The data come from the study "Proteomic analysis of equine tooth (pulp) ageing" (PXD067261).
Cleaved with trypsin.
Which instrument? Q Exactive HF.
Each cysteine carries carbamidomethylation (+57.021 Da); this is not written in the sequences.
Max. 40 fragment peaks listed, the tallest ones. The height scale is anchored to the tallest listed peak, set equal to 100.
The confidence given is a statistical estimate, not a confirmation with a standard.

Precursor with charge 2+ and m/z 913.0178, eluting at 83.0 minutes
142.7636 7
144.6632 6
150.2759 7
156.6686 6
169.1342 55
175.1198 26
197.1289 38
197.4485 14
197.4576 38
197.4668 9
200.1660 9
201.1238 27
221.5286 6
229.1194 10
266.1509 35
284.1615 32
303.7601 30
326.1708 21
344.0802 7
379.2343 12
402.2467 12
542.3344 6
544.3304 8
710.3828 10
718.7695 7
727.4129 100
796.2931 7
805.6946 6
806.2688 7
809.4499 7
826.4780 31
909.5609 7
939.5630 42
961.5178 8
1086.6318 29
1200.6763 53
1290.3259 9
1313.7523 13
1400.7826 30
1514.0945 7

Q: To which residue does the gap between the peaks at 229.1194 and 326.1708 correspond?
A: The gap amounts to 97.0514; the matching residue is proline (P) at residue mass 97.0528.

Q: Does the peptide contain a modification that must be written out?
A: No reportable modification.

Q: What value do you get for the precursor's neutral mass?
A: The neutral mass is 1824.021 Da, from (m/z − 1.00728) × 2.

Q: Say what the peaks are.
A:
  175.1198 y(1)
  402.2467 y(3)
  727.4129 y(6)
  826.4780 y(7)
  939.5630 y(8)
  1086.6318 y(9)
  1200.6763 y(10)
  1313.7523 y(11)
  1400.7826 y(12)
  229.1194 b(2)
  326.1708 b(3)
  710.3828 y(6)-NH3
  809.4499 y(7)-NH3
  201.1238 a(2)
  169.1342 internal-PV-CO
  197.1289 internal-PV
  266.1509 internal-PVS-H2O
  284.1615 internal-PVS

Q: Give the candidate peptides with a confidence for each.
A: DLPVSINFLVPVELNR
Assignment confidence: 99%